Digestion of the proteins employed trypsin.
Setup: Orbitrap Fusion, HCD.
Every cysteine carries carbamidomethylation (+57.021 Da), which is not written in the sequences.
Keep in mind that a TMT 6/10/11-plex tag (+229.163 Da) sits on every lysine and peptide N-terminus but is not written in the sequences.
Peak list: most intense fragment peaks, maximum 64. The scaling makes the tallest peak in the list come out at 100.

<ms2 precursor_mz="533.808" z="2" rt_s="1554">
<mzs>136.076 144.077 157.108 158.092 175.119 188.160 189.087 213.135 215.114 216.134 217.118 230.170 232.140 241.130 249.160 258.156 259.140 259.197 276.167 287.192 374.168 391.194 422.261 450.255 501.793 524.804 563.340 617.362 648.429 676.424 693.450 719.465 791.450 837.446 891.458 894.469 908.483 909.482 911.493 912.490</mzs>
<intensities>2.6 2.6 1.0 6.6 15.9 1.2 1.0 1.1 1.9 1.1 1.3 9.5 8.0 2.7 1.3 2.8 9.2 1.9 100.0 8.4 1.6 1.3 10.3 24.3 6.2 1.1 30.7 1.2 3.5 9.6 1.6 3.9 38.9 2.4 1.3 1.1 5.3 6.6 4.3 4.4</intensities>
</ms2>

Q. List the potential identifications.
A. GYLIDTR (prob. 99%)

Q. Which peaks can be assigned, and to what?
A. 276.167 y2; 791.450 b5; 563.340 b3; 450.255 b2; 175.119 y1; 422.261 a2; 676.424 b4; 230.170 whole tag; 259.140 y2-17; 287.192 b1; 158.092 y1-17; 648.429 a4; 258.156 y2-18; 136.076 Imm-Y; 259.197 a1; 374.168 y3-17; 391.194 y3; 617.362 y5; 524.804 precursor-18^2; 157.108 y1-18

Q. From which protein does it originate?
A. Myotubularin-related protein 9 (Mtmr9, A6K6G4), residues 231 to 237.

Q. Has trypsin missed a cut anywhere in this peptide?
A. No.

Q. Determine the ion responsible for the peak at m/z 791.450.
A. What appears at m/z 791.450 is b5, namely the first 5 residues (GYLID), charge 1+.

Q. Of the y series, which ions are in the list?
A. y1, y2, y3 and y5.